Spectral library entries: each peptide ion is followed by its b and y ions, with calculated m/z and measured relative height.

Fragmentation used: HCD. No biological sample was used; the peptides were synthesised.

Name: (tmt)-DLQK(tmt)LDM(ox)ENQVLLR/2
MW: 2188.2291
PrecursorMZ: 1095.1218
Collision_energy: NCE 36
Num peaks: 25
175.12 80 y1
288.20 16 y2
345.20 56 b1
401.29 15 y3
458.28 20 b2
500.36 10 y4
586.34 46 b3
628.41 10 y5
724.40 2 b8^2
742.46 42 y6
781.42 2 b9^2
802.46 2 y11^2
845.45 14 b10^2
866.48 1 y12^2
871.50 19 y7
894.98 11 b11^2
943.60 41 b4
951.52 7 b12^2
1008.07 4 b13^2
1018.53 22 y8
1056.68 22 b5
1133.56 4 y9
1171.71 100 b6
1246.65 4 y10
1447.79 2 b8

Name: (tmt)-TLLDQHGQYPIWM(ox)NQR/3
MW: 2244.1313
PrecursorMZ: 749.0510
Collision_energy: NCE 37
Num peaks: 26
175.12 10 y1
303.18 3 y2
331.22 11 b1
417.22 6 y3
444.30 20 b2
469.27 24 b6^2
480.74 3 y7^2
497.78 46 b7^2
557.39 18 b3
561.81 42 b8^2
564.26 4 y4
643.34 12 b9^2
672.41 100 b4
691.87 4 b10^2
748.41 2 b11^2
750.34 8 y5
800.47 75 b5
863.42 3 y6
937.53 5 b6
960.47 20 y7
994.55 4 b7
1122.61 3 b8
1123.54 5 y8
1251.59 2 y9
1285.67 1 b9
1308.62 5 y10

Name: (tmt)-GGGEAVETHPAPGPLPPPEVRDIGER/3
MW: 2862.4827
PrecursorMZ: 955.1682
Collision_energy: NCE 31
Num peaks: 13
175.12 33 y1
474.27 67 y4
534.27 33 b9^2
618.31 67 b11^2
800.42 33 b15^2
814.94 67 y15^2
829.43 33 b7
898.99 100 y17^2
930.47 33 b8
1018.04 33 y19^2
1067.53 67 b9
1195.62 100 b22^2
1345.19 33 b25^2

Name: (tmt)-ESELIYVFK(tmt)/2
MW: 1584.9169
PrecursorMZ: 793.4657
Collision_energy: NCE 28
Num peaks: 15
359.21 35 b1
376.28 57 y1
446.24 13 b2
523.34 70 y2
575.29 45 b3
622.41 34 y3
688.37 56 b4
785.48 100 y4
801.46 100 b5
898.56 32 y5
964.52 42 b6
1011.64 28 y6
1063.59 45 b7
1210.66 19 b8
1227.72 22 y8

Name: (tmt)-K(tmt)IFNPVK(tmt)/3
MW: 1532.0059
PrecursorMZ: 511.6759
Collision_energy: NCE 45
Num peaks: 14
286.70 3 y3^2
294.22 47 b1^2
350.76 21 b2^2
376.28 100 y1
424.29 23 b3^2
475.34 20 y2
481.32 36 b4^2
529.84 10 b5^2
572.40 50 y3
587.43 22 b1
686.44 14 y4
700.51 7 b2
833.51 10 y5
961.62 14 b4

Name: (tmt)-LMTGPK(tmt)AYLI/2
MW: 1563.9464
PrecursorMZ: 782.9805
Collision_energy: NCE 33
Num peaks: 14
245.19 1 y2
343.25 31 b1
474.29 21 b2
543.84 16 b6^2
575.34 15 b3
579.36 36 b7^2
632.36 9 b4
660.89 100 b8^2
717.43 91 b9^2
933.60 8 y6
990.62 14 y7
1091.67 16 y8
1157.71 1 b7
1222.71 18 y9

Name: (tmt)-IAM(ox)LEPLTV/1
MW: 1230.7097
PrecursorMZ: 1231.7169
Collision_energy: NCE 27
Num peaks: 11
343.25 9 b1
414.29 9 b2
429.27 10 y4
558.31 1 y5
561.33 11 b3
674.41 17 b4
803.45 100 b5
889.47 2 y8
900.51 3 b6
1013.59 16 b7
1114.64 13 b8

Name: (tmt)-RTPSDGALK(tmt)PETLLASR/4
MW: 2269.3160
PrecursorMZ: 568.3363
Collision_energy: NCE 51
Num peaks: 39
175.12 93 y1
193.64 26 b1^2
244.16 6 b2^2
262.15 18 y2
292.69 1 b3^2
333.19 28 y3
336.21 9 b4^2
386.27 55 b1
393.72 100 b5^2
395.23 11 y7^2
422.23 32 b6^2
443.75 38 y8^2
446.27 30 y4
452.95 13 y10^3
457.75 25 b7^2
462.28 20 b9^3
487.32 5 b2
494.63 1 b10^3
514.29 10 b8^2
537.65 13 b11^3
559.36 18 y5
571.33 2 b12^3
584.37 4 b3
622.38 4 y9^2
660.40 32 y6
671.40 7 b4
678.92 6 y10^2
692.92 8 b9^2
699.41 1 b16^3
714.44 9 y11^2
742.95 2 y12^2
786.43 43 b5
789.45 14 y7
805.97 3 b11^2
843.45 15 b6
856.49 2 b12^2
886.50 73 y8
914.49 11 b7
1027.57 9 b8

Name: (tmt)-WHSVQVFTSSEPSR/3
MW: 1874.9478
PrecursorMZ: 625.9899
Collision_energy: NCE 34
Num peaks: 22
175.12 8 y1
277.16 16 b2^2
320.67 38 b3^2
359.20 26 y3
370.21 17 b4^2
416.25 8 b1
434.24 100 b5^2
483.77 21 b6^2
488.25 4 y4
553.31 17 b2
557.31 2 b7^2
575.28 13 y5
607.83 1 b8^2
640.34 18 b3
662.31 28 y6
739.41 22 b4
763.36 35 y7
867.47 9 b5
910.43 34 y8
966.54 2 b6
1009.49 11 y9
1137.55 5 y10

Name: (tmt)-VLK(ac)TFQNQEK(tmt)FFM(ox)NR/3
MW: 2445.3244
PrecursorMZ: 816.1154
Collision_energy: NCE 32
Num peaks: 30
175.12 50 y1
289.16 19 y2
306.72 6 b3^2
329.24 100 b1
357.24 11 b4^2
430.78 3 b5^2
436.20 4 y3
442.32 51 b2
544.30 10 y6^2
551.83 4 b7^2
583.27 6 y4
612.43 62 b3
615.86 6 b8^2
672.85 5 y8^2
713.48 51 b4
729.87 4 y9^2
730.33 8 y5
793.90 6 y10^2
859.01 29 b10^2
860.54 24 b5
917.96 5 y12^2
932.54 16 b11^2
988.60 16 b6
1003.01 5 y13^2
1006.07 9 b12^2
1059.55 8 y14^2
1102.65 9 b7
1136.61 10 b14^2
1230.70 5 b8
1359.75 7 b9